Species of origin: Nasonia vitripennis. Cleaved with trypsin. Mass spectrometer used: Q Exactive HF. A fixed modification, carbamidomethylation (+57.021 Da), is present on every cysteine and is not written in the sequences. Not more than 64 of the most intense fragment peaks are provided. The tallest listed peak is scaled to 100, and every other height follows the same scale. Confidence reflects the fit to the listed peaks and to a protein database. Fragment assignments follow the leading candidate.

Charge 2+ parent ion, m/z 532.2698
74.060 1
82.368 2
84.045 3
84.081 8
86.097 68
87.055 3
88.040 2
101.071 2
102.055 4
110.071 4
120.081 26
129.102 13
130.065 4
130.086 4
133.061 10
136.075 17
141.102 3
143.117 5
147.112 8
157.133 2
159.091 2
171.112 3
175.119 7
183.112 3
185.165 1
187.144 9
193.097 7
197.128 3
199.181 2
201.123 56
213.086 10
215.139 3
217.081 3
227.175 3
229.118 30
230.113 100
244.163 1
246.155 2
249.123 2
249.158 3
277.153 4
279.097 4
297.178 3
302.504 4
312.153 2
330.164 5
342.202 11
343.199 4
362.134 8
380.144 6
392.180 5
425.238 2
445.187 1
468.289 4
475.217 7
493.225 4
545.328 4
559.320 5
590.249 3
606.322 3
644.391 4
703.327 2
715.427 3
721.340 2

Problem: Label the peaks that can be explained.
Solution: immonium T (74.060), immonium L/I (86.097), immonium N (87.055), a1+ (88.040), y1+ (133.061), immonium Y (136.075), internal TL-CO (187.144), internal TL-H2O (197.128), internal IL-CO (199.181), a2+ (201.123), y2-NH3+ (213.086), internal TL (215.139), internal DT (217.081), internal IL (227.175), b2+ (229.118), y2+ (230.113), internal LY-CO (249.158), internal LY (277.153), internal YD (279.097), internal DTL-H2O (312.153), internal DTL (330.164), b3+ (342.202), y3+ (343.199), internal YDT-H2O (362.134), internal YDT (380.144), internal LYD (392.180), internal LYDT (493.225), b6-H2O+ (703.327), b6+ (721.340)

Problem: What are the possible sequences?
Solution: {"DILYDTLPN": "99%"}

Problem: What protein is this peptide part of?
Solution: J domain-containing protein (A0A7M7IRE2), residues 354 to 362.

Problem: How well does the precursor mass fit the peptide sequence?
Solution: The calculated value is m/z 532.2689, and the resulting error is +1.6 ppm.